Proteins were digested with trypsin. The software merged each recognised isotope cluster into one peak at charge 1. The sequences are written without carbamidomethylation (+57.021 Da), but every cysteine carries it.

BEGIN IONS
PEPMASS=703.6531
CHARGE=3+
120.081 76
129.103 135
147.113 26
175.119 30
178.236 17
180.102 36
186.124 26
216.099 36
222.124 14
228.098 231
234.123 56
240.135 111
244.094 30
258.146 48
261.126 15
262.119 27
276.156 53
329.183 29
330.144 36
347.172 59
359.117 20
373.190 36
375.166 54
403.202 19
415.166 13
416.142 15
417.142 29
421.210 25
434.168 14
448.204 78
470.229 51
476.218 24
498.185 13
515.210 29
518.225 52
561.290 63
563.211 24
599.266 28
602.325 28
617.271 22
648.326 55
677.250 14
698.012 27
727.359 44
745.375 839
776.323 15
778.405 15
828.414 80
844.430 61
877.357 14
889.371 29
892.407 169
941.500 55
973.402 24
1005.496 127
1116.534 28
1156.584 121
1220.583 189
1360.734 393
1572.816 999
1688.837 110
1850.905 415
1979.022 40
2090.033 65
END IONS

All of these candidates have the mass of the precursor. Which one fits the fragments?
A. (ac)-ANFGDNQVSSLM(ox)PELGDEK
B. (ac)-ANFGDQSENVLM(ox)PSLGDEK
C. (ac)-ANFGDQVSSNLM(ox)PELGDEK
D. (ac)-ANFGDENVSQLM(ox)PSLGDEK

Option D.

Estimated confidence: very high, 99%
Assigned peaks: {"y7+": 745.375, "b2+": 228.098, "y11+": 1220.583, "y8+": 892.407, "y1-H2O+": 129.103, "y9+": 1005.496, "y11-CH4SO+": 1156.584, "y8-CH4SO+": 828.414, "y4+": 448.204, "Imm-F": 120.081, "y5+": 561.290, "a3+": 347.172, "y9-CH4SO+": 941.500, "y6+": 648.326, "b3+": 375.166, "y2+": 276.156, "internal-PSLGD": 470.229, "y2-H2O+": 258.146, "y7-H2O+": 727.359, "y7++": 373.190, "b8+": 889.371, "internal-SQL": 329.183, "internal-PSLGDE": 599.266, "y10-NH3+": 1116.534, "y1+": 147.113, "internal-SQLM(ox)": 476.218, "internal-DEN": 359.117, "internal-GDEN": 416.142, "internal-NFGD": 434.168, "b4-NH3+": 415.166}